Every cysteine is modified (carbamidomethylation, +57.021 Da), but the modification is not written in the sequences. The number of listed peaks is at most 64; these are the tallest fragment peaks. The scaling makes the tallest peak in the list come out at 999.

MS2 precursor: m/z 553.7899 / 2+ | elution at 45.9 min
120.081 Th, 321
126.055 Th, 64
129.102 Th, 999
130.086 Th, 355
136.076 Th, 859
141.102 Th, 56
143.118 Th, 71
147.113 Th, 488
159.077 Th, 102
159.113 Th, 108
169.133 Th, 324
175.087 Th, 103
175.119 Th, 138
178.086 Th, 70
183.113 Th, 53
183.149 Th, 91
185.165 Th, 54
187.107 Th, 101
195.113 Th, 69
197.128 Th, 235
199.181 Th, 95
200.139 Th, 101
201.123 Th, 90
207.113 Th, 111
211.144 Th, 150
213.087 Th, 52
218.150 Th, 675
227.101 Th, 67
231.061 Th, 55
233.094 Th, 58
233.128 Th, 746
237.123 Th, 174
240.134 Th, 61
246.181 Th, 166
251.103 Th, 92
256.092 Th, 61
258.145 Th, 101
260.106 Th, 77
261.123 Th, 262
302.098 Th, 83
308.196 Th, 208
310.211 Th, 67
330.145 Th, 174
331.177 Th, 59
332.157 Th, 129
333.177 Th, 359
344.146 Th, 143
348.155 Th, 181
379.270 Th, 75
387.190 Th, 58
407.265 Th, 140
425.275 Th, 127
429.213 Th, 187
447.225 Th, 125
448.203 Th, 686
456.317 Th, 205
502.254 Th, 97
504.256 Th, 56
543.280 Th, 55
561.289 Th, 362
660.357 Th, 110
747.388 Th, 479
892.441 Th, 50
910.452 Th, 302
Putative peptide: VPYSVIDDAK
Confidence in the match: very strong
Formula: C50H79N11O17
Theoretical neutral mass: 1105.5655 Da
Mass error: -0.3 ppm
Share of listed intensity explained: 72%
Backbone bonds with an ion: 9 of 9
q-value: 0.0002
Protein: Formate--tetrahydrofolate ligase (fhs, Q73RR6)
Protein's organism: Treponema denticola
Precursor neutral mass: 1105.565 Da
Assigned peaks: y1 147.11 | y2 218.15 | y3 333.18 | y4 448.20 | y5 561.29 | y6 660.36 | y7 747.39 | y8 910.45 | y9^2+ 504.26 | b2 197.13 | b4 447.23 | y1-H2O 129.10 | y1-NH3 130.09 | y2-H2O 200.14 | y2-NH3 201.12 | y5-H2O 543.28 | y8-H2O 892.44 | b4-H2O 429.21 | a2 169.13 | internal SV-CO 159.11 | internal SV 187.11 | internal DD 231.06 | internal YS-H2O 233.09 | internal PY-CO 233.13 | internal YS 251.10 | internal PY 261.12 | internal DDA 302.10 | internal PYS-H2O 330.15 | internal IDD 344.15 | internal PYS 348.16 | imm Y 136.08

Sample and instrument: Derived from Treponema denticola ATCC 35405. Proteins were subjected to digestion with trypsin. MS/MS acquired on Q Exactive.